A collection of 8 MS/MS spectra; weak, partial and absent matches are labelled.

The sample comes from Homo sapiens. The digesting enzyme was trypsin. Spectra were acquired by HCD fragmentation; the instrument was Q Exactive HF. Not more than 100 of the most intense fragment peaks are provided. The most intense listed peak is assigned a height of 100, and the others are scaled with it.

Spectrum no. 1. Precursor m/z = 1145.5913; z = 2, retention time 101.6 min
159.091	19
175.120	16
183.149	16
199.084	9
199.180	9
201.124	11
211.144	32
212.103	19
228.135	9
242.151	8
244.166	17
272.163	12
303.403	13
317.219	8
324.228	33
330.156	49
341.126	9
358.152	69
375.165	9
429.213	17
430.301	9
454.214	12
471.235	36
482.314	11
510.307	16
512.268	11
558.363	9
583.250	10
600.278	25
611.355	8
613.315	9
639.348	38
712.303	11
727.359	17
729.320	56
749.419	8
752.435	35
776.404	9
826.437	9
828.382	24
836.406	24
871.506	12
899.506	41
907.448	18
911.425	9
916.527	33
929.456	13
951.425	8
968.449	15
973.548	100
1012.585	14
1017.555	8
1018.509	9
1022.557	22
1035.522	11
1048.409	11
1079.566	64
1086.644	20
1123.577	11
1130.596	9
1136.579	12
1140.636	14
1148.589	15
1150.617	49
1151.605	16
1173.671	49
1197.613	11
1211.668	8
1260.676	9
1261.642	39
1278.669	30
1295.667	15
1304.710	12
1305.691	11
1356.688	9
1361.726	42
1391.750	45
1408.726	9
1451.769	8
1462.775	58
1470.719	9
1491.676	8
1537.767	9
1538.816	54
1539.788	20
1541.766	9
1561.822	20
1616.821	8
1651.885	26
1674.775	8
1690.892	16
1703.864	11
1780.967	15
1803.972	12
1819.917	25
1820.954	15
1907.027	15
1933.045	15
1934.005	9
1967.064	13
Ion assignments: y9 973.55 | b2 358.15 | y14 1462.78 | b5 729.32 | a2 330.16 | y11 1173.67 | y13 1361.73 | y8-NH3 899.51 | b3 471.24 | y8 916.53 | b4 600.28 | y17 1819.92 | b6 828.38 | y10 1086.64 | y15 1561.82 | imm. W 159.09 | int PN 212.10 | int WIE 429.21 | y16 1690.89 | b8-H2O 968.45 | p-H2O++ 1136.58 | y12 1304.71 | b3-NH3 454.21 | b5-NH3 712.30 | int VT 201.12 | b4-NH3 583.25 | b7-H2O 911.43 | b2-NH3 341.13 | y5 558.36 | y4 430.30 | y3 317.22 | int QL 242.15
What it could be:
- [+57.0215]-NWIEEVTGMSIGPNFQLGLK 45%
- another sequence or form 55%
Observed mass: 2289.168 Da

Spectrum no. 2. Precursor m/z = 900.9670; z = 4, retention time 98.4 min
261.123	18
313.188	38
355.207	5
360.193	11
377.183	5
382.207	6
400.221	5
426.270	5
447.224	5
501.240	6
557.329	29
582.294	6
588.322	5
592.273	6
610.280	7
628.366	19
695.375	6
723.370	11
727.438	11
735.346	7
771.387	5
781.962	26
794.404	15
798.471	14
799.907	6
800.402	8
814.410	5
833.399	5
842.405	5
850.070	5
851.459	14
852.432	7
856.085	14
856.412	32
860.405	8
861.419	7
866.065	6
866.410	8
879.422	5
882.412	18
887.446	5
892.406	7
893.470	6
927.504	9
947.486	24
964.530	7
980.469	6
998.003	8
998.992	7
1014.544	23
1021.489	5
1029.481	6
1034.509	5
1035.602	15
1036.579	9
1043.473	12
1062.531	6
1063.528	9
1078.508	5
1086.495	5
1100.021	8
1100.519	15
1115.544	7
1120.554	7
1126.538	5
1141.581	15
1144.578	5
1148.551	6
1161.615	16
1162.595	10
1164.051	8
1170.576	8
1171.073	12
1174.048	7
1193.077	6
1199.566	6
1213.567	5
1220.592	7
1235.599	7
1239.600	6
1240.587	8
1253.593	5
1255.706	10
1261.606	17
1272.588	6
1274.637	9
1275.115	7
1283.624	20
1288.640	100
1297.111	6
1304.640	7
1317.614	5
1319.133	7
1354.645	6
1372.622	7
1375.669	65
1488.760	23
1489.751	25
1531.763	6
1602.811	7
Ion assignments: nothing assigned
What it could be: unassigned
Observed mass: 3599.839 Da

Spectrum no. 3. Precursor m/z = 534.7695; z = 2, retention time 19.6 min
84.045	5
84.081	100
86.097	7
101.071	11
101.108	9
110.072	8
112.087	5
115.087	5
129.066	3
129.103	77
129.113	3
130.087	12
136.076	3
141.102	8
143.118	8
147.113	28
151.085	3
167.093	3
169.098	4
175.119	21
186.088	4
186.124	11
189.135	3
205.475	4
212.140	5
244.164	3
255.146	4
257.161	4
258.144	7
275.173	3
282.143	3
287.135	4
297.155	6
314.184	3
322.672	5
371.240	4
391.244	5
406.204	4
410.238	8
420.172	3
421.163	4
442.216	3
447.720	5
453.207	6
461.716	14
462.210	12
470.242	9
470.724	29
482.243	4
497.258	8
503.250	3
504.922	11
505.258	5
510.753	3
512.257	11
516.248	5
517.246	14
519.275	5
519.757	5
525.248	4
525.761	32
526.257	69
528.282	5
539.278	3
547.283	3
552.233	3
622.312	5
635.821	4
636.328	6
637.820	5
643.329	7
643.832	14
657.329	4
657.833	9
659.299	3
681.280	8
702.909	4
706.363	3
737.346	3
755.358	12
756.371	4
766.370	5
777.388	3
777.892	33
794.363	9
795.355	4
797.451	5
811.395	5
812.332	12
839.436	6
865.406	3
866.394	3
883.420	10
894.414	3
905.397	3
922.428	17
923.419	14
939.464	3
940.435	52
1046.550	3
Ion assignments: imm. K-NH3 84.08 | y1-H2O 129.10 | p-NH3++ 526.26 | y8 940.44 | p-H2O++ 525.76 | y8++ 470.72 | y1 147.11 | b8 922.43 | b8++ 461.72 | y8-NH3 923.42 | y1-NH3 130.09 | y6 755.36 | y8-NH3++ 462.21 | imm. Q 101.07 | b2 186.12 | y7 883.42 | b7 794.36 | a1 101.11 | b6 681.28 | y2-NH3 258.14 | imm. L/I 86.10 | b3-NH3 297.16 | b8-NH3++ 453.21 | a7 766.37 | imm. E-H2O 84.05 | y2-H2O 257.16 | b2-NH3 169.10 | b8-NH3 905.40 | y7-NH3 866.39 | y6-H2O 737.35 | y2 275.17 | b3 314.18 | b5 552.23 | y7-H2O 865.41 | y7++ 442.22
What it could be:
- KGQSEEIQK + a sodium ion in place of a proton (+21.982 Da) (site open) 90%
Protein: Large ribosomal subunit protein eL24 (RPL24, P83731)
Observed mass: 1067.524 Da

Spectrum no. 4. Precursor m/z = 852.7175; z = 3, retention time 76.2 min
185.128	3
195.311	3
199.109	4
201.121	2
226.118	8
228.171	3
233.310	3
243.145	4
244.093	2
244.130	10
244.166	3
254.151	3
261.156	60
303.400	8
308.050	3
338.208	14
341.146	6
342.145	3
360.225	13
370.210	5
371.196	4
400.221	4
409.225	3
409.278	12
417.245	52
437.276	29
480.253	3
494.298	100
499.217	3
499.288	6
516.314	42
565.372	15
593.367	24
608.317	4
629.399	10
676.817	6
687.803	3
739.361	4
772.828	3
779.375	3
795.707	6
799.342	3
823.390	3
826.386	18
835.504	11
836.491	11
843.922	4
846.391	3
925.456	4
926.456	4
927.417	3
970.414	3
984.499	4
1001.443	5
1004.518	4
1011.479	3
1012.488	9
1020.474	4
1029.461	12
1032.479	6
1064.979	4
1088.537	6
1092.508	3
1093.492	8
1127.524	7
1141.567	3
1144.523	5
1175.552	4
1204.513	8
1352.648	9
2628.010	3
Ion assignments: y7 826.39 | y20++ 1029.46 | y9 1012.49 | y13 1352.65 | y22++ 1093.49 | b13 1204.51 | y10 1127.52 | y13++ 676.82 | y8 iso1 926.46 | y20-H2O++ 1020.47 | y21++ 1064.98 | y8 925.46 | y6 739.36 | y5 608.32 | y3 409.23 | b6 499.22 | y4 480.25
What it could be:
- GDPTGAGPEASLEPGADSVSMQAFSR + a sodium ion in place of a proton (+21.982 Da) (site open) 40%
- another sequence or form 60%
Observed mass: 2555.131 Da

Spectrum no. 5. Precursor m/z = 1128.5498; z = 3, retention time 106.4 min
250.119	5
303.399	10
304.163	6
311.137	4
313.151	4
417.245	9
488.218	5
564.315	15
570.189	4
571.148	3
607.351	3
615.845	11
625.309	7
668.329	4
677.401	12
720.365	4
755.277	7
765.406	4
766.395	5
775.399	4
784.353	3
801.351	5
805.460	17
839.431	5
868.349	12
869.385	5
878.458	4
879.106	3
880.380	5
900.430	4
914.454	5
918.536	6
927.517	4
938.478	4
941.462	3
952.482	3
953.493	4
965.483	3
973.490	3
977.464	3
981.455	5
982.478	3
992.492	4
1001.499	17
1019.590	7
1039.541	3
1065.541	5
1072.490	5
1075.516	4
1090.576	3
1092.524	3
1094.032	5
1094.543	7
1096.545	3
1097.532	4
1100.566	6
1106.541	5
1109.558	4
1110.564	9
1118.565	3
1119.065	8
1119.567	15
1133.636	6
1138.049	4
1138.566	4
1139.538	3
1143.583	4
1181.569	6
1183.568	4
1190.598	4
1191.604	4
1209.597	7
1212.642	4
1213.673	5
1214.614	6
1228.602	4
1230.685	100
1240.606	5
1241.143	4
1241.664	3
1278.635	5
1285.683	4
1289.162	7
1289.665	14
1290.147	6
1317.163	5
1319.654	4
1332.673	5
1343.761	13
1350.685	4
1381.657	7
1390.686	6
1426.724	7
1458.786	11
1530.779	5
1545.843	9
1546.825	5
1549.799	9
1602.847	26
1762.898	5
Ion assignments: y10 1230.69 | y14 1602.85 | y6 805.46 | y18++ 1001.50 | y4 564.32 | y11 1343.76 | b8 868.35 | y5 677.40 | y12 1458.79 | y10++ 615.85 | y13 1545.84 | y3 417.25 | y8 1019.59 | b7 755.28 | y2 304.16 | y9 1133.64 | y7 918.54 | y10-NH3 1213.67 | b9 981.46 | b5 570.19 | int PNT 313.15 | y18-H2O++ 992.49
What it could be:
- AISC[+47.9847]M[+15.9949]GQIIC[+71.0371]NLGDNLGSDLPNTLQIFLER 85%
- another sequence or form 15%
Precursor mass error: +2.0 ppm
Protein: Cullin-associated NEDD8-dissociated protein 1 (CAND1, Q86VP6)
Observed mass: 3382.628 Da
Order not fixed by the main ion series: A1-M5, G6-Q7, C10-L12, G13-L16, E29-R30

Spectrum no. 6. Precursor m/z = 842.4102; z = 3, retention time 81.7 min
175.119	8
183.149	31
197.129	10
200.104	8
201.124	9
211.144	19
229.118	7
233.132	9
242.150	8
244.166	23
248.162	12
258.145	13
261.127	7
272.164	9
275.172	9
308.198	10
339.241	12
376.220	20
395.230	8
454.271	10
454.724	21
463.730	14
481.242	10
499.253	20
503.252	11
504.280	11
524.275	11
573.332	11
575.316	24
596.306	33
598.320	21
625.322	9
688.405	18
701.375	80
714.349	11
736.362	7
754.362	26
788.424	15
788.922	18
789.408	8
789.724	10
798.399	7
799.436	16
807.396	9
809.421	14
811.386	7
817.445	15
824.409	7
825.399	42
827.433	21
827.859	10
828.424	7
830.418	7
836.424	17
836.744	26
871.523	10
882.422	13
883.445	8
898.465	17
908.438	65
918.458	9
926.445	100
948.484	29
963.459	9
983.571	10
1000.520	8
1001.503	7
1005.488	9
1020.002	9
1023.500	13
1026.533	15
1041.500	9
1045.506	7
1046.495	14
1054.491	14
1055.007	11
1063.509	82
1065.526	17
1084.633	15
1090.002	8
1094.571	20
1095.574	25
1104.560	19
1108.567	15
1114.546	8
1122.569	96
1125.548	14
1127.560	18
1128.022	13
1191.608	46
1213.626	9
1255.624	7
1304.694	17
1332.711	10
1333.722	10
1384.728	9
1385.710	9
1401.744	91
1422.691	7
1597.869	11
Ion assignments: y19++ 1063.51 | b8-H2O 825.40 | p-NH3+++ 836.74 | a3 244.17 | y20++ 1127.56 | p-H2O+++ 836.42 | y10 1125.55 | y19-H2O++ 1054.49 | y2 248.16 | y5 573.33 | y19-NH3++ 1055.01 | y8 871.52 | y21+++ 789.72 | y18++ 1020.00 | y17++ 963.46 | b3 272.16 | b20++ 1090.00
What it could be:
- SALQSINEWAAQTTDGKLPEVTK and a potassium ion in place of a proton (+37.956 Da), position not fixed by the fragments 40%
- another sequence or form 60%
Observed mass: 2524.209 Da

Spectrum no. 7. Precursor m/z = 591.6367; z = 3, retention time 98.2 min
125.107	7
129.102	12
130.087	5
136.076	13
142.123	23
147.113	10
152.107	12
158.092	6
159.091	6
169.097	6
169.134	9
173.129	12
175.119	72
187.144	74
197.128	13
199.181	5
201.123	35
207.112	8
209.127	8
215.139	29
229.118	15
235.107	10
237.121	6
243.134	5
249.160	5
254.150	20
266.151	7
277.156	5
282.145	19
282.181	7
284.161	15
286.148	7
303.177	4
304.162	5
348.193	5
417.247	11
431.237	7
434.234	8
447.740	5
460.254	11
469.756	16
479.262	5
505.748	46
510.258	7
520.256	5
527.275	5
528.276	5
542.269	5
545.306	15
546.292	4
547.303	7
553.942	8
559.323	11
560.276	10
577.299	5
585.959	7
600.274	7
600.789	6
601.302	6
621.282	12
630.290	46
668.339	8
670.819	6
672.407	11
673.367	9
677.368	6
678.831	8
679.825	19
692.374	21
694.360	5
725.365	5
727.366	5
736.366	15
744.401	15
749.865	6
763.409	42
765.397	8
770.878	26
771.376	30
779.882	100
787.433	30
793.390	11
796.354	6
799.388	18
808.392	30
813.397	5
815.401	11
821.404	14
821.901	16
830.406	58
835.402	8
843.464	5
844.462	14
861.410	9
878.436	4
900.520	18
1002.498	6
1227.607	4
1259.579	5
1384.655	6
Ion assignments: y13++ 779.88 | a2 187.14 | y1 175.12 | y14++ 830.41 | y10++ 630.29 | y6 763.41 | int SL 201.12 | y13-NH3++ 771.38 | b2 215.14 | y13-H2O++ 770.88 | y5 692.37 | y11++ 679.83 | y14-NH3++ 821.90 | b3-H2O 284.16 | y4 545.31 | y12++ 736.37 | y14-H2O++ 821.40 | b2-H2O 197.13 | y10-H2O++ 621.28 | int SL-CO 173.13 | y3 417.25 | int AFQL 460.25 | y3++ 209.13 | y14+++ 553.94 | y2-H2O 286.15 | p-NH3+++ 585.96 | y11-H2O++ 670.82 | y1-NH3 158.09 | y4-NH3 528.28 | int LE 243.13 | y10 1259.58 | y12-H2O++ 727.37 | y13+++ 520.26 | y2 304.16
What it could be:
- LTSLVPFVDAFQLER, carrying a calcium ion in place of two protons (+37.947 Da) at an undetermined site 90%
Protein: Eukaryotic translation initiation factor 3 subunit A (EIF3A, Q14152)
Observed mass: 1771.888 Da

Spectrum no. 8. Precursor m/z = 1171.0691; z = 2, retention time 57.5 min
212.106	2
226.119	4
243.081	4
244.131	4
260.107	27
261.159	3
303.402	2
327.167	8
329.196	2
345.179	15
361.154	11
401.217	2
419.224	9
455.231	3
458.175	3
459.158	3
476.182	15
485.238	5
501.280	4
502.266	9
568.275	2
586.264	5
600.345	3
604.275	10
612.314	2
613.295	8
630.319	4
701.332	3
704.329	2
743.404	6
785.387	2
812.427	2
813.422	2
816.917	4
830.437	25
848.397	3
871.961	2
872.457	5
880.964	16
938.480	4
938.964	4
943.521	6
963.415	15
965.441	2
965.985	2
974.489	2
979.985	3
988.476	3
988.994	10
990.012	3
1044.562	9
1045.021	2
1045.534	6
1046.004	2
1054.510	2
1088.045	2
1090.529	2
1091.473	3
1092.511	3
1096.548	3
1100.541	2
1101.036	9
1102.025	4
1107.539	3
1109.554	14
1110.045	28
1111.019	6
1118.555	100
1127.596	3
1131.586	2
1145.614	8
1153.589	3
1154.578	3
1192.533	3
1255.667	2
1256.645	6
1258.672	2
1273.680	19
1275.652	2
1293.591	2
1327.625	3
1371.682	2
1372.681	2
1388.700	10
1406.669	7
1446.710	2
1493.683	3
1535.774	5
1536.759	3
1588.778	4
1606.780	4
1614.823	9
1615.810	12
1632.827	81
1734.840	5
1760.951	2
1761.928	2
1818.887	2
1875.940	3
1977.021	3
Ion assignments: b2 260.11 | b8 963.42 | int TDK 345.18 | b4 476.18 | b3 361.15 | b5 604.28 | y4 419.22 | int TDK-H2O 327.17 | b12 1406.67 | b5-H2O 586.26 | b15 1734.84 | b14 1606.78 | b14-H2O 1588.78 | b2-NH3 243.08 | b7 848.40 | b9 1091.47 | b13 1493.68 | b10 1192.53 | b4-NH3 459.16 | b4-H2O 458.18 | y20-H2O++ 1096.55 | b6 701.33 | y11-H2O 1131.59 | b11 1293.59 | y4-H2O 401.22
What it could be:
- MQTDKPFDQTTISLQMGTNKG 99%
Precursor mass error: +6.3 ppm
Protein: Calponin-3 (CNN3, Q15417)
Observed mass: 2340.124 Da
Order not fixed by the main ion series: M1-Q2, M16-G17, T18-G21